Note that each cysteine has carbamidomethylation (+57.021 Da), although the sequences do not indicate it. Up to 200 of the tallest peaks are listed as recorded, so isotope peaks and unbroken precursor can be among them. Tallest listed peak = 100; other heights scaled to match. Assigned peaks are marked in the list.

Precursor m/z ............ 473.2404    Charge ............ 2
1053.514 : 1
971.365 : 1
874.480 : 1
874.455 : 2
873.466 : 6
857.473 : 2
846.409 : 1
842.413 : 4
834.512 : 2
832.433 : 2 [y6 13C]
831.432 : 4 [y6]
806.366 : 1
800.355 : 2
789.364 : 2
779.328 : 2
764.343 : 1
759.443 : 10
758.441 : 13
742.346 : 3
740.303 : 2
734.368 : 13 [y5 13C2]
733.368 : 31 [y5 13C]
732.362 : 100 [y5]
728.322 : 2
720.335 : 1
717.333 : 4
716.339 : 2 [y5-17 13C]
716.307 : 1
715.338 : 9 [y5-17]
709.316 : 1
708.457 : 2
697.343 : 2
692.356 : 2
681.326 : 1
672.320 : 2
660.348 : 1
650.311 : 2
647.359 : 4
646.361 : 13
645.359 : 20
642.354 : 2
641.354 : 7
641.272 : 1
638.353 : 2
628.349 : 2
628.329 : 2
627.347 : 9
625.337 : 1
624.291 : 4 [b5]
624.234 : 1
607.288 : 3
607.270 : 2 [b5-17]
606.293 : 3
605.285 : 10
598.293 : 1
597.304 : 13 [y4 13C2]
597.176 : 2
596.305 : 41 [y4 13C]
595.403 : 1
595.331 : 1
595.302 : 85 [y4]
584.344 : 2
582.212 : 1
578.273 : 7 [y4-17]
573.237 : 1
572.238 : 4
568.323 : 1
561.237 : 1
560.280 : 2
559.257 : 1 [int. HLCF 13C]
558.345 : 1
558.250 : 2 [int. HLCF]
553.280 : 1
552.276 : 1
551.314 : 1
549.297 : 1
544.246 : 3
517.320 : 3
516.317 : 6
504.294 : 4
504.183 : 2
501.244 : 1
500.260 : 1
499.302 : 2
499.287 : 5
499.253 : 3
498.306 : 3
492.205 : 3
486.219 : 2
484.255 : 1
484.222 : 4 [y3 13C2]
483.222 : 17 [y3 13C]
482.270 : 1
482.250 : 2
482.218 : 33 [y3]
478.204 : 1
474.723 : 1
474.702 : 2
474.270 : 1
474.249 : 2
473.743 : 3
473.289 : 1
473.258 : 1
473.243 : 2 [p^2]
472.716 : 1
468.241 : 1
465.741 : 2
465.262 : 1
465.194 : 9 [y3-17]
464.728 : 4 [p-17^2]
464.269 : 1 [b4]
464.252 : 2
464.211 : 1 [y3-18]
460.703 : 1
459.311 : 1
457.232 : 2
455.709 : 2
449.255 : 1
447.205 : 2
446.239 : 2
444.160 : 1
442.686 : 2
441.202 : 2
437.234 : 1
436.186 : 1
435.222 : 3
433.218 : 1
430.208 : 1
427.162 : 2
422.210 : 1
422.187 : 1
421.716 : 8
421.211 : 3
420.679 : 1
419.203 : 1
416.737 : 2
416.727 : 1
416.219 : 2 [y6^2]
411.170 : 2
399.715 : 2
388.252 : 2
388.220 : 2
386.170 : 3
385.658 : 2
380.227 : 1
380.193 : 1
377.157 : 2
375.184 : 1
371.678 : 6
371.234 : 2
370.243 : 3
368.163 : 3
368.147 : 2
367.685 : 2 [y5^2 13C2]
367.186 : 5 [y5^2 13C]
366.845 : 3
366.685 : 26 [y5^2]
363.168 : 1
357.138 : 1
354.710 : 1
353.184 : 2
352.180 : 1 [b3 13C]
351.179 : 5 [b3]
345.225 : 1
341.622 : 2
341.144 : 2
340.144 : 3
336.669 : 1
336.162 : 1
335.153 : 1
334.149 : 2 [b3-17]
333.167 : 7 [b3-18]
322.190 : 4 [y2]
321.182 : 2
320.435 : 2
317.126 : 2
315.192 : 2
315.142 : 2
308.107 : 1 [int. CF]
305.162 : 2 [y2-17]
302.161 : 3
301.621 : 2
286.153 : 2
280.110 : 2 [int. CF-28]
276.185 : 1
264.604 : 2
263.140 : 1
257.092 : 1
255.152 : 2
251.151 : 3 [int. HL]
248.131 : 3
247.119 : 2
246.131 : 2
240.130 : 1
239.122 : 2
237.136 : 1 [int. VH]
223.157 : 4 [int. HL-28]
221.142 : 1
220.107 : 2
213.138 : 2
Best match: NVHLCFR, probability 70% / NVHICFR, probability 25%
Observed mass: 944.466 Da

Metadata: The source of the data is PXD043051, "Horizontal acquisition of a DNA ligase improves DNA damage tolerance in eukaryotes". Sampled organism(s): Adineta vaga. Sample details: material: whole animal soluble protein extract. Digestion protease: trypsin. These spectra were measured on timsTOF Pro.